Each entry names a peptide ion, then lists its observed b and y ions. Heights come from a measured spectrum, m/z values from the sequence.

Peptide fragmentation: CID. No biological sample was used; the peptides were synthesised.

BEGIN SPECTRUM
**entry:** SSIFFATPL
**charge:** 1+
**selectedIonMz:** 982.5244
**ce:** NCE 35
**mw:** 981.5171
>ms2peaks
330.20:4 "y3"
435.22:1 "b4"
548.31:18 "y5"
582.29:5 "b5"
653.33:12 "b6"
695.38:6 "y6"
754.38:100 "b7"
851.43:3 "b8"
END SPECTRUM

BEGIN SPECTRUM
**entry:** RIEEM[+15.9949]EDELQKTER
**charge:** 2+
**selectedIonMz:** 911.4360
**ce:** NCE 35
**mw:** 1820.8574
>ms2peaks
399.24:11 "b3"
405.21:9 "y3"
509.76:2 "y8²⁺"
524.72:2 "b8²⁺"
528.28:21 "b4"
533.30:5 "y4"
581.26:5 "b9²⁺"
645.29:1 "b10²⁺"
661.36:5 "y5"
675.31:5 "b5"
709.34:2 "b11²⁺"
759.86:1 "b12²⁺"
774.45:15 "y6"
776.84:4 "y12²⁺"
804.36:11 "b6"
824.38:2 "b13²⁺"
833.39:2 "y13²⁺"
903.49:100 "y7"
919.38:13 "b7"
1018.52:13 "y8"
1048.43:12 "b8"
1161.51:2 "b9"
1289.57:6 "b10"
1294.59:6 "y10"
1417.66:2 "b11"
1423.64:3 "y11"
1647.75:4 "b13"
1665.76:2 "y13"
END SPECTRUM

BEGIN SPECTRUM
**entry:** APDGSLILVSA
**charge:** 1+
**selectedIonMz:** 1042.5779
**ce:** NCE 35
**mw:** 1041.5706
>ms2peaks
341.15:4 "b4"
428.18:1 "b5"
541.26:5 "b6"
615.41:2 "y6"
654.35:27 "b7"
767.43:48 "b8"
866.50:100 "b9"
953.53:27 "b10"
971.54:1 "y10"
END SPECTRUM

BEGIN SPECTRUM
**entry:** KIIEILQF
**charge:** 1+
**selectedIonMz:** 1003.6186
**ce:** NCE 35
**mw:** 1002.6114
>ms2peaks
355.27:6 "b3"
484.31:12 "b4"
597.40:53 "b5"
649.36:3 "y5"
710.48:78 "b6"
762.44:4 "y6"
838.54:100 "b7"
875.52:1 "y7"
END SPECTRUM